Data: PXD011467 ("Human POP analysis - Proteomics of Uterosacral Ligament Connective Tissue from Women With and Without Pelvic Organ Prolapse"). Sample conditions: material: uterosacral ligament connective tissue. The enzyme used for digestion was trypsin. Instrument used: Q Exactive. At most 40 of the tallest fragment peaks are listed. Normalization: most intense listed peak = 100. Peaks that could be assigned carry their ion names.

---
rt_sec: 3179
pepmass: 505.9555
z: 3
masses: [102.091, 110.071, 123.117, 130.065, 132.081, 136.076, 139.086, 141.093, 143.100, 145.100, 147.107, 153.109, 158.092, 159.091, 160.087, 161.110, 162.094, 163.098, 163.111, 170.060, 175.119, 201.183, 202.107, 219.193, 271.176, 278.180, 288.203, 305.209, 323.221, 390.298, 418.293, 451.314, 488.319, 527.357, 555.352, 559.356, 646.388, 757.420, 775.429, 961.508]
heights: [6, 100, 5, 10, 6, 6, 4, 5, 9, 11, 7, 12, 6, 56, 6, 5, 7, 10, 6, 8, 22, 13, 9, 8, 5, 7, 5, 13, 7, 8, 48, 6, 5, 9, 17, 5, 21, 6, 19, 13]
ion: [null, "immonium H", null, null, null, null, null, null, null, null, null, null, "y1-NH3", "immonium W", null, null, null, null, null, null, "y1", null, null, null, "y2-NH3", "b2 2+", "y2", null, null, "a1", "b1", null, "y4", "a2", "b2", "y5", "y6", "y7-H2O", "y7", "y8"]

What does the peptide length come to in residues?
The peptide has 10 residues.

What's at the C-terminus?
The residue is arginine (R).

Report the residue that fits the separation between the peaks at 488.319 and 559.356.
The two peaks differ by 71.037; this matches alanine (A), residue mass 71.037.

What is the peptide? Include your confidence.
[iTRAQ8plex]-IHWESASLLR - very strong, 99%

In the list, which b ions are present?
b1 and b2.

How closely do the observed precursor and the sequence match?
The deviation from the calculated m/z of 505.9577 is -4.3 ppm.

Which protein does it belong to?
Complement C3 (C3, P01024), residues 1311 to 1320.

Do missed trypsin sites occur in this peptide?
No missed cleavages.